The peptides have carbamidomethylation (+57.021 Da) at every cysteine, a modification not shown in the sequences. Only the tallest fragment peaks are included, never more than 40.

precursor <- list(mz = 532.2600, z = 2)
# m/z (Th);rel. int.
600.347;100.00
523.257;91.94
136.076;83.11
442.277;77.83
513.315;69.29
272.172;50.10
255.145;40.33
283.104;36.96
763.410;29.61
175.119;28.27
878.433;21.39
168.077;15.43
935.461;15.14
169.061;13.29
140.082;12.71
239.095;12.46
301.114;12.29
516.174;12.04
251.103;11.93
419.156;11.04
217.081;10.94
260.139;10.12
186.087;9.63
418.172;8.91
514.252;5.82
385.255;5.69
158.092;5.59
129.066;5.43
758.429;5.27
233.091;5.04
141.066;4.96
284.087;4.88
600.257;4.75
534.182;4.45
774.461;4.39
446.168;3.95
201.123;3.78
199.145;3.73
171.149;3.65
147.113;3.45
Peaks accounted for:
y1+ +R: 175.119
y2+ +P: 272.172
y3+ +L: 385.255
y4+ +G: 442.277
y5+ +A: 513.315
y6+ +S: 600.347
y7+ +Y: 763.410
y8+ +N(deam): 878.433
y9+ +G: 935.461
b2+ +QG: 186.087
b3+ +N(deam): 301.114
y2-NH3+: 255.145
b2-H2O+: 168.077
b2-NH3+: 169.061
b3-H2O+: 283.104
b3-NH3+: 284.087
b4-H2O+: 446.168
b5-NH3+: 534.182
a2+: 158.092
precursor-H2O++: 523.257
int AG: 129.066
int YS-H2O: 233.091
int YS: 251.103
imm. Y: 136.076
Sequence: QGN(deam)YSAGLPR, probability 99%
PTMs: deamidation on N3; Calculated monoisotopic mass: 1062.5094 Da; Bonds covered: 9 of 9; Source protein: Cell cycle control protein 50B (TMEM30B, Q3MIR4); Neutral mass: 1062.505 Da; Order not fixed by the main ion series: none

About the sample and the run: The specimen is from Homo sapiens. The digest was prepared with trypsin. Dissociation method: HCD.